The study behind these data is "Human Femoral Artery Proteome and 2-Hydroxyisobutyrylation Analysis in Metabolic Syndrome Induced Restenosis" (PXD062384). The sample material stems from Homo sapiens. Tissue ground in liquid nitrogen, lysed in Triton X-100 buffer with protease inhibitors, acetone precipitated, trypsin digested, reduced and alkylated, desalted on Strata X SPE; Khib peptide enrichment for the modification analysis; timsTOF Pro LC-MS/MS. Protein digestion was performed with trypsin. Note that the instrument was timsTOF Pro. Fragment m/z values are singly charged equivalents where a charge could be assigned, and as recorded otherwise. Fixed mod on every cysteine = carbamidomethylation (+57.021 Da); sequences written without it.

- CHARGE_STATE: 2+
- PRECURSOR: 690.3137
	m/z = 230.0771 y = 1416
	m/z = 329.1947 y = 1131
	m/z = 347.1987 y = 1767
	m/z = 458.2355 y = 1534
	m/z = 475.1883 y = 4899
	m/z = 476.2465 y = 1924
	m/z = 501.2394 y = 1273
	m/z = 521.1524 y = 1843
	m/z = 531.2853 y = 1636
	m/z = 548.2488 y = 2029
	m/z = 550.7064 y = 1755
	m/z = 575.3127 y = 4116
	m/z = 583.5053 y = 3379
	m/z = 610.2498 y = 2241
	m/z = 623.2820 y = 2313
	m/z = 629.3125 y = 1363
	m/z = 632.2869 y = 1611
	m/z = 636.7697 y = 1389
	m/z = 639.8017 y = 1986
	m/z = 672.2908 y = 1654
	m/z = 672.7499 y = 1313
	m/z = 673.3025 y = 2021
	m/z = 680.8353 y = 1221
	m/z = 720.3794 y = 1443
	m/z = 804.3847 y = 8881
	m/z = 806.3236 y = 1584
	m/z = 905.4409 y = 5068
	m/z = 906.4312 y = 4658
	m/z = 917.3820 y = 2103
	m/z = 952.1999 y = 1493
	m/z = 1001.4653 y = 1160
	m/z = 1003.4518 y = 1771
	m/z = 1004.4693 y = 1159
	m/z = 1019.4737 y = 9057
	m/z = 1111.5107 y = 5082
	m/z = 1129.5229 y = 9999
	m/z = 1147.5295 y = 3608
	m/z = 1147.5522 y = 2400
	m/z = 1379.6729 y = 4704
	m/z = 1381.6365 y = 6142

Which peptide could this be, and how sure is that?
TMQNTNDVETAR, near certain, 99%

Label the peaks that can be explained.
347.1987 y3
476.2465 y4
575.3127 y5
804.3847 y7
905.4409 y8
1019.4737 y9
1147.5295 y10
329.1947 y3-H2O
458.2355 y4-H2O
1001.4653 y9-H2O
501.2394 y9-H2O++
1129.5229 y10-H2O
230.0771 internal ND

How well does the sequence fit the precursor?
Taking 690.3146 as the calculated m/z, the error equals -1.3 ppm.